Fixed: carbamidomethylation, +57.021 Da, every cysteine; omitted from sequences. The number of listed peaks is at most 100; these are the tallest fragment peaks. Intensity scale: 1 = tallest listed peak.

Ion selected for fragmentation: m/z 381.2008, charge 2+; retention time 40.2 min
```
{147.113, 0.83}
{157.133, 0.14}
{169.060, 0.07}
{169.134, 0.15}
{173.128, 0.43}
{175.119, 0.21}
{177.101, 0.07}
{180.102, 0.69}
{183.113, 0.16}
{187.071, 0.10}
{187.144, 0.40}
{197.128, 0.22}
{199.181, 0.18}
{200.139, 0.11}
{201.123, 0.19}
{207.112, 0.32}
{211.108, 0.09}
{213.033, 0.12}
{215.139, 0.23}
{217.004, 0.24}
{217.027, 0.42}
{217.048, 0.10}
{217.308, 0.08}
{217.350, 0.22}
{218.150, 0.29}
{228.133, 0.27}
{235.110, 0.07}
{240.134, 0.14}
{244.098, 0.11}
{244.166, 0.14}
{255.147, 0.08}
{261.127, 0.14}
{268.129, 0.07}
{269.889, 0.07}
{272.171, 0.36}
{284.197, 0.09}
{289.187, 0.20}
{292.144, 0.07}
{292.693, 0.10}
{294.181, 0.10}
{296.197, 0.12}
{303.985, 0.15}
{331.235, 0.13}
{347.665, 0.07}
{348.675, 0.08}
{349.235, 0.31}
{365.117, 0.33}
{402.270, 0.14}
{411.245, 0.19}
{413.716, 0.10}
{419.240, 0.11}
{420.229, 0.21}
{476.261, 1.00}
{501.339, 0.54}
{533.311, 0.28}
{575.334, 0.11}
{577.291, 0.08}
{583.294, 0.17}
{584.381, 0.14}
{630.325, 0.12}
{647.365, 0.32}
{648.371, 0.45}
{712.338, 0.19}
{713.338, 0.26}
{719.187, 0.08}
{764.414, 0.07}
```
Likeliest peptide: EGVGFPR
Estimated confidence: firm
PTMs: none
Molecular formula: C34H52N10O10
Precursor mass error: +0.3 ppm
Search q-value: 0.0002
Organism: Bos taurus
Observed mass: 760.387 Da
Peak identities:
| m/z | ion |
|---|---|
| 169.060 | b2-18 |
| 175.119 | y1 |
| 187.071 | b2 |
| 255.147 | y2-17 |
| 268.129 | b3-18 |
| 272.171 | y2 |
| 419.240 | y3 |
| 476.261 | y4 |
| 575.334 | y5 |
Apparently also in the isolation window: LM[+15.9949]VALAK [z=2] - y1 147.113, y2 218.150, b2 261.127, y3 331.235, y4 402.270, y5 501.339, y6 648.371

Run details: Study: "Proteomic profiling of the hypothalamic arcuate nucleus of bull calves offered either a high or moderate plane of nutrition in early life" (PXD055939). Sample: Bos taurus. Experimental condition: material: hypothalamic arcuate nucleus. The proteins were cleaved with trypsin. Spectra were acquired by HCD fragmentation; the instrument was Q Exactive HF.